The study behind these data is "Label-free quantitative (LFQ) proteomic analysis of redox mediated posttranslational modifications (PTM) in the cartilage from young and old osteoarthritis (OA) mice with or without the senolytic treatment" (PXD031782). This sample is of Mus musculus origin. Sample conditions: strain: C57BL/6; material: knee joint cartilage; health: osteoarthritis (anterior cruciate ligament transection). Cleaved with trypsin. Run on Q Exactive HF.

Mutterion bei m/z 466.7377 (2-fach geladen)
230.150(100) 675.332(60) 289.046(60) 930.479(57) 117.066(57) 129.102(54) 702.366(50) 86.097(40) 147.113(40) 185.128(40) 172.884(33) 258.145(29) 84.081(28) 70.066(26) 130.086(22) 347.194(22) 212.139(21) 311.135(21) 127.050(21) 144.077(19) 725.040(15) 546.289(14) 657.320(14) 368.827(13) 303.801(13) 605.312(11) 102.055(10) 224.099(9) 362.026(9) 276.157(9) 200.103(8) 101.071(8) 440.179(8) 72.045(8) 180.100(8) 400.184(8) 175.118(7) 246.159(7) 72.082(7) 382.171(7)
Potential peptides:
#1 (cam)-SLEAQAEK	favoured, 65%
Measured neutral mass: 931.461 Da
What each peak is: Imm-K-NH3 = 84.081, Imm-L/I = 86.097, Imm-Q = 101.071, Imm-E = 102.055, a1 = 117.066, y1-H2O = 129.102, y1-NH3 = 130.086, y1 = 147.113, int(AQ) = 200.103, a2 = 230.150, b2 = 258.145, y2 = 276.157, y3 = 347.194, int(EAQA) = 400.184, y5 = 546.289, b6 = 657.320, y6 = 675.332